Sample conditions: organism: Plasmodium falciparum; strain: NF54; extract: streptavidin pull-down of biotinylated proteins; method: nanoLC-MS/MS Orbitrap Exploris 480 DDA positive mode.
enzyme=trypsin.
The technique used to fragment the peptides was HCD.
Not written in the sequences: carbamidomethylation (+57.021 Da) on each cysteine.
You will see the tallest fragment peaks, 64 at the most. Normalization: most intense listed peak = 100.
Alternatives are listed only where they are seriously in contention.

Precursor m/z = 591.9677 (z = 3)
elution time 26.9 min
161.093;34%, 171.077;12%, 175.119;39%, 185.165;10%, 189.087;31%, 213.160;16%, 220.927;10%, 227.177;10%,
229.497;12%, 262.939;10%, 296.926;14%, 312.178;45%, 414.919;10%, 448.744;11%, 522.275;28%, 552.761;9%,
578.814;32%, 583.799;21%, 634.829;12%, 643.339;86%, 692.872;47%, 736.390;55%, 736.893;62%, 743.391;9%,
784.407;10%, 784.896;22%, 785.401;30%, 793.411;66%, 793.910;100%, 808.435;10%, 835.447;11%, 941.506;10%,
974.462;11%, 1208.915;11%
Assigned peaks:
175.12: y(1)
312.18: y(2)
448.74: y(7) 2+
522.28: y(8) 2+
578.81: y(9) 2+
643.34: y(10) 2+
692.87: y(11) 2+
736.39: y(12) 2+
793.41: y(13) 2+
189.09: b(2)
634.83: y(10)-NH3 2+
784.41: y(13)-H2O 2+
784.90: y(13)-NH3 2+
171.08: b(2)-H2O
161.09: a(2)
736.89: y(12) 2+ isotope
785.40: y(13)-NH3 2+ isotope
793.91: y(13) 2+ isotope
ID: STNSVELFAERVEHR
P(correct): 0.99
Formula: C75H120N24O26
Theoretical neutral mass: 1772.8806 Da
Precursor mass error: +0.4 ppm
Matched intensity: 80%
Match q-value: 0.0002
Stretches of unproven order: S1-T2, A9-E13